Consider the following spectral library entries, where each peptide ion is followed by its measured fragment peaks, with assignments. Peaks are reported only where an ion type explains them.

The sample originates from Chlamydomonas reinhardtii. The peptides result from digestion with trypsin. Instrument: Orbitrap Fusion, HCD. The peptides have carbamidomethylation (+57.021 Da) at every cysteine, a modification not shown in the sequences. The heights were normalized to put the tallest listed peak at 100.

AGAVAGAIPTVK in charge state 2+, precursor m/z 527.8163
129.102 10 y1-H2O
143.118 11 int. AV-CO
171.113 9 int. AV
200.103 48 b3
246.181 8 y2
271.177 29 a4
299.171 13 b4
342.213 7 a5
370.208 10 b5
426.271 17 y4-H2O
427.230 10 b6
444.281 68 y4
628.403 6 y6
685.425 83 y7
756.461 100 y8
855.529 8 y9
Match confidence: 0.99

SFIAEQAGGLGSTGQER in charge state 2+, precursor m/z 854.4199
207.113 32 a2
235.107 32 b2
348.191 36 b3
419.229 14 b4
530.262 13 b5-H2O
548.270 12 b5
590.288 18 y5
734.341 62 y7
747.366 11 b7
845.416 14 precursor-H2O(2+)
904.449 31 y9
961.470 100 y10
1032.506 53 y11
1160.565 28 y12
1289.606 33 y13
1360.649 11 y14
Match confidence: 0.99